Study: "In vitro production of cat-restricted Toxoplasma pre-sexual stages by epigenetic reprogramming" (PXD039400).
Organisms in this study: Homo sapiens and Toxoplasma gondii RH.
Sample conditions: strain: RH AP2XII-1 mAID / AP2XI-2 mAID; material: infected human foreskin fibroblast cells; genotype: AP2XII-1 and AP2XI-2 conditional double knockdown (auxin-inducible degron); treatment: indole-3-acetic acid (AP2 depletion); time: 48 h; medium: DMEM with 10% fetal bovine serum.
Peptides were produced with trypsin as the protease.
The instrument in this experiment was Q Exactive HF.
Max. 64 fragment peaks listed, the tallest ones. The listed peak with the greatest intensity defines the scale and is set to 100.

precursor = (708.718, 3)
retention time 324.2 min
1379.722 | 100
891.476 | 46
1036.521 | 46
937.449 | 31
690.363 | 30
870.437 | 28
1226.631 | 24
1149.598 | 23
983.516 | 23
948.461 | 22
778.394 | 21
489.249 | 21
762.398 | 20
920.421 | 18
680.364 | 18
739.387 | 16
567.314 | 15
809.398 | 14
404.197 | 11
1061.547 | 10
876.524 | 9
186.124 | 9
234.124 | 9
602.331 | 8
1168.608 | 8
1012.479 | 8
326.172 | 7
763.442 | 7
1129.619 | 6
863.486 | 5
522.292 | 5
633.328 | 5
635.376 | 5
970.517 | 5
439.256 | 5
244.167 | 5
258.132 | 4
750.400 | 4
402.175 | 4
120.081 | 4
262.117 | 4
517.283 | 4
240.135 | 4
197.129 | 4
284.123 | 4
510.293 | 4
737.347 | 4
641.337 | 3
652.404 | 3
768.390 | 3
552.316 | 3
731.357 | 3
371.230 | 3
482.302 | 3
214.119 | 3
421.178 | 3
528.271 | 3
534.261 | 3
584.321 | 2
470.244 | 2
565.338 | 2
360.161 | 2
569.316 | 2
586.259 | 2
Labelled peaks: 120.08 is imm F, 234.12 is a2, 262.12 is b2, 284.12 is int. PDA, 326.17 is int. IPD, 371.23 is int. GTVL, 402.18 is b4-H2O, 439.26 is int. LIPD, 489.25 is y4, 510.29 is int. PDALL, 584.32 is y10++, 602.33 is y5, 633.33 is y11-NH3++, 641.34 is int. PDALLM, 690.36 is y12++, 739.39 is y6, 870.44 is y7, 983.52 is y8, 1379.72 is y12
What it could be:
- NFGTVLIPDALLMHLPNMK	fairly high
Modified residues: none
Molecular formula: C97H158N24O25S2
Calculated monoisotopic mass: 2123.1271 Da
From protein: Probable ATP-dependent 6-phosphofructokinase (BN1205_090400, B6KFH7)
Species: Toxoplasma gondii
Probable second peptide in the scan: NVPVPVELQIVQEYLC(+57.02)PK [z=3] - 214.12 is b2, 244.17 is y2, 404.20 is y3, 517.28 is y4, 937.45 is y7, 1149.60 is y9